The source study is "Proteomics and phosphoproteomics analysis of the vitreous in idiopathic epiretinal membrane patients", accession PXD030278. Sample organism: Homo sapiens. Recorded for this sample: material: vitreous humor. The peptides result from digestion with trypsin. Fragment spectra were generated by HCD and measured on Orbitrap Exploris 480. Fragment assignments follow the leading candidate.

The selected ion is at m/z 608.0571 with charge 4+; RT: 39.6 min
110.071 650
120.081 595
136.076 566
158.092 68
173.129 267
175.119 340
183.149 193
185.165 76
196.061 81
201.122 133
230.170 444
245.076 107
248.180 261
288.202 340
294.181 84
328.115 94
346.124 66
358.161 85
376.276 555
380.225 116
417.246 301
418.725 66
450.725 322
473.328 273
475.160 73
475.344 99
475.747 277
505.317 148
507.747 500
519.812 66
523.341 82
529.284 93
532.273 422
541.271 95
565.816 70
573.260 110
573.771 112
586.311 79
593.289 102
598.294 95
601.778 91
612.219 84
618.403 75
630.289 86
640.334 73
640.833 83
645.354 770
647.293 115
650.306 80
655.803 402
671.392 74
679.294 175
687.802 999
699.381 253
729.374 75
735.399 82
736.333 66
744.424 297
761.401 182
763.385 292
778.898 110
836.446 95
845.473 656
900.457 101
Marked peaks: [(687.802, "b11++"), (645.354, "y5"), (845.473, "y7"), (110.071, "Imm-H"), (507.747, "b7++"), (230.170, "tag ion"), (532.273, "y4"), (175.119, "y1"), (288.202, "y2"), (450.725, "b6++"), (417.246, "y3"), (744.424, "y6"), (763.385, "b5"), (173.129, "int. TV-CO"), (679.294, "b11-NH3++"), (201.122, "int. TV"), (245.076, "int. DE"), (836.446, "b6-CH4SO"), (529.284, "b3-CH4SO"), (601.778, "b9++"), (630.289, "b10++"), (358.161, "int. IDE"), (650.306, "b4"), (158.092, "y1-NH3"), (736.333, "b12++")]
Putative peptide: [TMT6plex]-M[Oxidation]TDGLHNMGGDPITVIDEIR, 99%
Mods: a TMT 6/10/11-plex tag on the N-terminus and oxidation on M1
Formula: C99[13C]4H170N27[15N]O35S2
Mass error: +2.6 ppm
Backbone bonds with an ion: 15 of 19
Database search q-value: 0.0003
Source protein: Complement factor B (CFB, P00751)
Observed mass: 2428.199 Da
Specificity: one end was not made by the enzyme